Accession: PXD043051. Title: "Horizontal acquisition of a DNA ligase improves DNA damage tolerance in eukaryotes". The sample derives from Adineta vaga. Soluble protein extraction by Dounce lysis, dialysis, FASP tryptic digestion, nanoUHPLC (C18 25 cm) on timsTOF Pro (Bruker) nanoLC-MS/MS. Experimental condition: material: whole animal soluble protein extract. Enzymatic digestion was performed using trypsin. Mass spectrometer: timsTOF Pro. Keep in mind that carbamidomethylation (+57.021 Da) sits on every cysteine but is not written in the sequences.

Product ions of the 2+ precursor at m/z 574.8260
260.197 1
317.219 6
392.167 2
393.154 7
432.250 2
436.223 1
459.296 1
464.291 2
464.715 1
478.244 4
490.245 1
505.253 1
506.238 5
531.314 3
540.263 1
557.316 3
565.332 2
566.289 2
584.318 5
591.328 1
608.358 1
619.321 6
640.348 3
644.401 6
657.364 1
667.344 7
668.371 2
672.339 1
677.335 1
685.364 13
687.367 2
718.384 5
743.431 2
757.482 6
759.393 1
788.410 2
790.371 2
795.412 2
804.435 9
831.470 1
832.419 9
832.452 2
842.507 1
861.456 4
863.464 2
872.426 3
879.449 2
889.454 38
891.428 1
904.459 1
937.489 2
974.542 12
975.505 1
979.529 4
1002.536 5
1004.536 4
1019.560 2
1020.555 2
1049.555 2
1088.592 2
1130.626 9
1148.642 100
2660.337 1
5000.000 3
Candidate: RINAETFGLK (prob. 0.99)
Calculated mass: 1147.6350 Da | Precursor error: +2.2 ppm | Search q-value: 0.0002 | Neutral mass: 1147.637 Da | Order not fixed by the main ion series: R1-I2, N3-E5
Fragment ions:
260.197 1 y2
317.219 6 y3
392.167 2 none
393.154 7 none
432.250 2 none
436.223 1 b8-H2O 2+
459.296 1 none
464.291 2 y4
464.715 1 none
478.244 4 none
490.245 1 none
505.253 1 none
506.238 5 none
531.314 3 none
540.263 1 none
557.316 3 none
565.332 2 y5
566.289 2 none
584.318 5 b5
591.328 1 none
608.358 1 none
619.321 6 none
640.348 3 none
644.401 6 none
657.364 1 none
667.344 7 b6-H2O
668.371 2 none
672.339 1 none
677.335 1 none
685.364 13 b6
687.367 2 none
718.384 5 none
743.431 2 none
757.482 6 none
759.393 1 none
788.410 2 none
790.371 2 none
795.412 2 none
804.435 9 a7
831.470 1 none
832.419 9 b7
832.452 2 none
842.507 1 none
861.456 4 y8-H2O
863.464 2 none
872.426 3 b8-NH3
879.449 2 y8
889.454 38 b8
891.428 1 none
904.459 1 none
937.489 2 none
974.542 12 y9-H2O
975.505 1 y9-NH3
979.529 4 none
1002.536 5 b9
1004.536 4 none
1019.560 2 none
1020.555 2 none
1049.555 2 none
1088.592 2 none
1130.626 9 none
1148.642 100 precursor
2660.337 1 none
5000.000 3 none